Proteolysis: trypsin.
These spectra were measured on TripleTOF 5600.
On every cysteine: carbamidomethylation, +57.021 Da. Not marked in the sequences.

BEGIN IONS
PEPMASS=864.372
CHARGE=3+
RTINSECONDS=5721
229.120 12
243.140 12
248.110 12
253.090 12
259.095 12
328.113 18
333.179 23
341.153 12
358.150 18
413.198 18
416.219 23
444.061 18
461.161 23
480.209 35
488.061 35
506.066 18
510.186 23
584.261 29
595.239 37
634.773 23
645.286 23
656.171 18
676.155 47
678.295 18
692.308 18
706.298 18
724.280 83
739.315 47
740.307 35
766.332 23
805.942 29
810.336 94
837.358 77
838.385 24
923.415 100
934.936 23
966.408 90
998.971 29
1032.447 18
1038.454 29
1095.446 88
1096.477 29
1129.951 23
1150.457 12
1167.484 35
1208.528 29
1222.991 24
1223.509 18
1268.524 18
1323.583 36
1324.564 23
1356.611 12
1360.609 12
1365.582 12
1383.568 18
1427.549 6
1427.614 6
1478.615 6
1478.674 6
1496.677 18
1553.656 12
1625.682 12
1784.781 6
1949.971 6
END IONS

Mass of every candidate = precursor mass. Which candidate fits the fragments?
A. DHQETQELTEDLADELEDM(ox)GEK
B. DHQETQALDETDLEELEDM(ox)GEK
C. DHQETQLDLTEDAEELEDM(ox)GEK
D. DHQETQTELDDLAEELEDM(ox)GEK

Best fit: B

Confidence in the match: very strong, 99%
Assignments: 253.09 (b2+) | 333.18 (y3+) | 480.21 (y4+) | 510.19 (b4+) | 595.24 (y5+) | 634.77 (b11++) | 724.28 (y6+) | 739.32 (b6+) | 740.31 (b13-NH3++) | 810.34 (b7+) | 837.36 (y7+) | 923.42 (b8+) | 966.41 (y8+) | 1032.45 (y18-H2O++) | 1038.45 (b9+) | 1095.45 (y9+) | 1129.95 (b19++) | 1150.46 (b10-NH3+) | 1167.48 (b10+) | 1208.53 (y10+) | 1222.99 (b21++) | 1268.52 (b11+) | 1323.58 (y11+) | 1360.61 (y12-CH4SO+) | 1365.58 (b12-H2O+) | 1383.57 (b12+) | 1478.62 (b13-H2O+) | 1496.68 (b13+) | 1553.66 (y13+) | 1625.68 (b14+)